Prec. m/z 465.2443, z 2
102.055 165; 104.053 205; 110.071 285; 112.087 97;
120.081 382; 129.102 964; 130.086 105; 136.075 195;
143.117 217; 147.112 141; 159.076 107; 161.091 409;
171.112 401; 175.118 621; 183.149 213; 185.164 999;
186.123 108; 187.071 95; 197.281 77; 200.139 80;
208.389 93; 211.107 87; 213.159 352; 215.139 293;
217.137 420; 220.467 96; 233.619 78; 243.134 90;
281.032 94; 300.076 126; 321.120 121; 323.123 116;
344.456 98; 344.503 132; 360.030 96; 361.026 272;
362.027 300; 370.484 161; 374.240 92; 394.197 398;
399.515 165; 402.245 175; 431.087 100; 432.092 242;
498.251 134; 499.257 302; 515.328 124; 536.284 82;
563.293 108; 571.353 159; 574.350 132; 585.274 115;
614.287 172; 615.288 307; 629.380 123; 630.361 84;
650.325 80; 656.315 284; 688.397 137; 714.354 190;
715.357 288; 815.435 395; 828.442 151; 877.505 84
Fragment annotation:
161.091,y2 +AA
828.442,y9
159.076,b2 +TG
585.274,b6
656.315,b7 +A
110.071,immonium H
120.081,immonium F
Plausible peptides: {"TGAFHAAIAA": 0.70}
Measured neutral mass: 928.474 Da

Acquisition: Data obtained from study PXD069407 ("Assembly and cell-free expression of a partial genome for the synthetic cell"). Proteins were cut into peptides with trypsin. Which instrument? Q Exactive.